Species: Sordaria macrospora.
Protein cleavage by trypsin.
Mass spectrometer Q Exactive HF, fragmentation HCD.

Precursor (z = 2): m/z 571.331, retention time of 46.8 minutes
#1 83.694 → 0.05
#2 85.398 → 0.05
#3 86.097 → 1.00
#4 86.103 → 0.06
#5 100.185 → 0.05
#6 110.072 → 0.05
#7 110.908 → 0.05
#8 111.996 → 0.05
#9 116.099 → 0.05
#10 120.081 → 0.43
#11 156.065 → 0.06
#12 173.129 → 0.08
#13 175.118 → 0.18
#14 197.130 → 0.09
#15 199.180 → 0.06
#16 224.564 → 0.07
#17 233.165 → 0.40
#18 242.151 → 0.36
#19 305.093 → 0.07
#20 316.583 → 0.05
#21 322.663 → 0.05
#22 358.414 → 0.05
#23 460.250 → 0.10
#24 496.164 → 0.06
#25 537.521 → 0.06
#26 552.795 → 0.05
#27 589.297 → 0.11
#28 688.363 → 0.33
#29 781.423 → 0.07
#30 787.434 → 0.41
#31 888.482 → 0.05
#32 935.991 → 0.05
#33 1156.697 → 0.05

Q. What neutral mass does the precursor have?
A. 1140.647 Da; that is (m/z − 1.00728) times 2.

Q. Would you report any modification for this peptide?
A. The answer is no.

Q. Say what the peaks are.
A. 175.118 -> y1+ +R, 460.250 -> y4+ +GLD, 589.297 -> y5+ +E, 688.363 -> y6+ +V, 787.434 -> y7+ +V, 242.151 -> b3+ +GAL, 86.097 -> immonium L/I

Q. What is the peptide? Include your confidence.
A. GALIVVEGLDR
Conf.: almost certain
Competing matches: nothing close

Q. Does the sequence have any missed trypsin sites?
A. No missed sites.

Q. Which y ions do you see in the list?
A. y1, y4, y5, y6 and y7.